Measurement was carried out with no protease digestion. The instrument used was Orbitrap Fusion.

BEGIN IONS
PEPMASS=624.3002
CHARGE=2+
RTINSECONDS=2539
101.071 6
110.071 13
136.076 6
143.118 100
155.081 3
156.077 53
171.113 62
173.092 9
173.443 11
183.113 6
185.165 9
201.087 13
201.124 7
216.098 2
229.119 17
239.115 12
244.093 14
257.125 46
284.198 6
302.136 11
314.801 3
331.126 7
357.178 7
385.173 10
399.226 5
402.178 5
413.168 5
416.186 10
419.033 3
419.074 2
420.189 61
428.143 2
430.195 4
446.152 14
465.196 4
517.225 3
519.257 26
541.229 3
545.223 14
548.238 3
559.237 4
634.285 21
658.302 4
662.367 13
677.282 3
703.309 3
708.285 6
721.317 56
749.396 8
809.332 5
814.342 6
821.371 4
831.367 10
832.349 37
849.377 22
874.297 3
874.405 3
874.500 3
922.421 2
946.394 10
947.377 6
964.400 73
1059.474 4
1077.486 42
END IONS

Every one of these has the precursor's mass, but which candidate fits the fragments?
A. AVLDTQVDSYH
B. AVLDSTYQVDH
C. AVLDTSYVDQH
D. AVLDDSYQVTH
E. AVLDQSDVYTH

E, namely AVLDQSDVYTH. b and y ions matched in the spectrum: 7 for A, 7 for B, 7 for C, 8 for D and 12 for E.

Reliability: confident, 99%
Fragment annotation: 156.08 = y1 | 257.13 = y2 | 420.19 = y3 | 519.26 = y4 | 634.29 = y5 | 721.32 = y6 | 849.38 = y7 | 964.40 = y8 | 1077.49 = y9 | 171.11 = b2 | 284.20 = b3 | 399.23 = b4 | 239.12 = y2-18 | 402.18 = y3-18 | 703.31 = y6-18 | 831.37 = y7-18 | 832.35 = y7-17 | 416.19 = y7-18^2 | 946.39 = y8-18 | 947.38 = y8-17 | 1059.47 = y9-18 | 143.12 = a2 | 201.12 = internal LD-28 | 216.10 = internal QS | 229.12 = internal LD | 244.09 = internal DQ | 302.14 = internal SDV | 331.13 = internal DQS | 357.18 = internal LDQ | 430.20 = internal QSDV | 446.15 = internal DQSD | 465.20 = internal SDVY | 101.07 = imm(Q) | 110.07 = imm(H) | 136.08 = imm(Y)